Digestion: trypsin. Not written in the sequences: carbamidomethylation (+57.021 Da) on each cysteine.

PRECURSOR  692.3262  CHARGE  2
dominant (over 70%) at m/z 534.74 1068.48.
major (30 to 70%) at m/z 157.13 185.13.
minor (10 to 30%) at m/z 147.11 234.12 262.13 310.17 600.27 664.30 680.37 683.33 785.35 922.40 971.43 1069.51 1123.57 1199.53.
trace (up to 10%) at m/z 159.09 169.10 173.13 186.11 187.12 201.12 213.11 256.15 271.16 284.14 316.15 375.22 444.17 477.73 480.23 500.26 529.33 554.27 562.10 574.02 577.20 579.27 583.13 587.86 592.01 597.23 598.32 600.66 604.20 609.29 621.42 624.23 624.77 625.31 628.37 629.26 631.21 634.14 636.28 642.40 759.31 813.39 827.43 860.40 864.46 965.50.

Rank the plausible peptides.
ALMPWCSVEYK
Estimated probability: 99%
Alternative assignments: n/a

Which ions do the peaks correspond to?
147.11 [y1] | 159.09 [imm(W)] | 185.13 [b2] | 256.15 [int PW-CO] | 284.14 [int PW] | 310.17 [y2] | 316.15 [int SVE] | 444.17 [int PWC] | 534.74 [y8 2+] | 600.27 [y9 2+] | 625.31 [y5] | 683.33 [parent-H2O 2+] | 759.31 [int PWCSVE] | 785.35 [y6] | 971.43 [y7] | 1068.48 [y8] | 1199.53 [y9]

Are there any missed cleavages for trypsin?
Missed cleavages: none.

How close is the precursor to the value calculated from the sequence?
The error is +1.1 ppm, given a calculated m/z of 692.3254.

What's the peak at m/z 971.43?
m/z 971.43 = y7; the last 7 residues (WCSVEYK), charge 1+.